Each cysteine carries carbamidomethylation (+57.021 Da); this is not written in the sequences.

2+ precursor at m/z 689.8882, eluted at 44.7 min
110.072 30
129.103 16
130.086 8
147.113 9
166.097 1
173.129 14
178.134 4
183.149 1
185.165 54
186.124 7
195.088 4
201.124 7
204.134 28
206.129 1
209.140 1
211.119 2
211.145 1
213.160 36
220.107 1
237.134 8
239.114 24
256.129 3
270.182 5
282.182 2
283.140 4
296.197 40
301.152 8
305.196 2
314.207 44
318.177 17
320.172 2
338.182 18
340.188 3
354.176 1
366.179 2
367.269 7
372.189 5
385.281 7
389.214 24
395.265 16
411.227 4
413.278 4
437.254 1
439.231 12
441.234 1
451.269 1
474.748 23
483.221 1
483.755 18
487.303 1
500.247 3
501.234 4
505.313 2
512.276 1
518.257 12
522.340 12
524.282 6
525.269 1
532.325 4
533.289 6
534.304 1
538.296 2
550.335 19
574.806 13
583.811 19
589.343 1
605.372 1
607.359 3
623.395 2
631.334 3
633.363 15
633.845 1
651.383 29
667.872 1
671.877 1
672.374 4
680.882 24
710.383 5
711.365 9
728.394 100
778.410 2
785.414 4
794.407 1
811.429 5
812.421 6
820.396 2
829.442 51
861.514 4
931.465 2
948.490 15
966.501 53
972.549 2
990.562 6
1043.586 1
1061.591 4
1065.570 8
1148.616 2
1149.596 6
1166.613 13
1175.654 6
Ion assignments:
147.113,y1 +K
204.134,y2 +G
318.177,y3 +N
389.214,y4 +A
518.257,y5 +E
728.394,y7 +PI
829.442,y8 +T
966.501,y9 +H
483.755,y9 2+
1065.570,y10 +V
533.289,y10 2+
1166.613,y11 +T
583.811,y11 2+
213.160,b2 +LV
314.207,b3 +T
413.278,b4 +V
550.335,b5 +H
651.383,b6 +T
861.514,b8 +PI
990.562,b9 +E
1061.591,b10 +A
129.103,y1-H2O
130.086,y1-NH3
186.124,y2-H2O
301.152,y3-NH3
372.189,y4-NH3
500.247,y5-H2O
501.234,y5-NH3
710.383,y7-H2O
711.365,y7-NH3
811.429,y8-H2O
812.421,y8-NH3
948.490,y9-H2O
474.748,y9-H2O 2+
524.282,y10-H2O 2+
1148.616,y11-H2O
1149.596,y11-NH3
574.806,y11-H2O 2+
296.197,b3-H2O
395.265,b4-H2O
532.325,b5-H2O
972.549,b9-H2O
1043.586,b10-H2O
185.165,a2
385.281,a4
522.340,a5
680.882,precursor-H2O 2+
173.129,internal-VT-CO
183.149,internal-PI-CO
201.124,internal-VT
209.140,internal-VH-CO
211.119,internal-HT-CO
211.145,internal-PI
237.134,internal-VH
239.114,internal-HT
320.172,internal-TVH-H2O
338.182,internal-TVH
340.188,internal-PIE
411.227,internal-PIEA
437.254,internal-VTVH
439.231,internal-TVHT
441.234,internal-TPIE
525.269,internal-PIEAN
110.072,immonium H
Call: LVTVHTPIEANGK
Probability correct: 99%
Modified residues: none
Molecular formula: C61H103N17O19
Mass error: +0.2 ppm
Backbone bonds with an ion: 10 of 12

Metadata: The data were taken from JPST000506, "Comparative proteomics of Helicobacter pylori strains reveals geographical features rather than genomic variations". Conditions of this sample: organism: Helicobacter pylori. The peptides come from proteins digested with trypsin.